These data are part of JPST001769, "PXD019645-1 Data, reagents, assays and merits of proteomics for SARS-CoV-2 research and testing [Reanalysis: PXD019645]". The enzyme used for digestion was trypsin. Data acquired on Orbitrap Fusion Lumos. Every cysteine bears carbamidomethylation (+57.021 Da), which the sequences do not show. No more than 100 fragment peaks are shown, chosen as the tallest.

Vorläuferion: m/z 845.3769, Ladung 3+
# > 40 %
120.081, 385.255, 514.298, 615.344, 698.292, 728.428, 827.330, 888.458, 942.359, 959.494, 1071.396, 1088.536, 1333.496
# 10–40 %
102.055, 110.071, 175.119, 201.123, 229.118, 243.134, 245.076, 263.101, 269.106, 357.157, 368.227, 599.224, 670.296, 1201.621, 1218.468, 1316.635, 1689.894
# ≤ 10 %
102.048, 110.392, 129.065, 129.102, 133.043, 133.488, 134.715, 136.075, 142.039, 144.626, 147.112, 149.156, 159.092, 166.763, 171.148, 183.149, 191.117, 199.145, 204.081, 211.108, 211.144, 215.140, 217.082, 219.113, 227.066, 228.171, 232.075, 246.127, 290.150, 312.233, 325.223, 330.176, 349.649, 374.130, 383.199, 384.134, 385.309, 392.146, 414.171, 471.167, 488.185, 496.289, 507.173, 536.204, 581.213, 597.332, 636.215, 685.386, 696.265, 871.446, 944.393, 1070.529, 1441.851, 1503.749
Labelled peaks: y1 +R 175.12, y3 +PL 385.26, y4 +E 514.30, y5 +T 615.34, y6 +L 728.43, y7 +C 888.46, y8 +A 959.49, y9 +E 1088.54, y10 +L 1201.62, b2 +HM 269.11, b3 +D 384.13, b4 +S 471.17, b5 +Q 599.22, b6 +V 698.29, b6++ 349.65, b7 +E 827.33, b7++ 414.17, b8 +D 942.36, b9 +E 1071.40, b9++ 536.20, b10 +F 1218.47, b11 +D 1333.50, y3-NH3 368.23, y4-H2O 496.29, y5-H2O 597.33, y9-H2O 1070.53, b5-H2O 581.21, a6 670.30, PL-CO internal 183.15, VE-CO internal 201.12, AC-CO internal 204.08, VE-H2O internal 211.11, PL internal 211.14, LT internal 215.14, ED-CO internal 217.08, ED-H2O internal 227.07, VE internal 229.12, AC internal 232.08, LE internal 243.13, ED internal 245.08, FD internal 263.10, DEF internal 392.15, DEFD internal 507.17, Imm-E 102.06, Imm-H 110.07, Imm-F 120.08, Imm-C(cam) 133.04
Call: HMDSQVEDEFDLEACLTEPLR
P(correct): 0.99
Modifications: only the fixed ones
Calculated monoisotopic mass: 2533.1101 Da
Error: -0.5 ppm
Intensity explained: 85%
Neutral mass: 2533.109 Da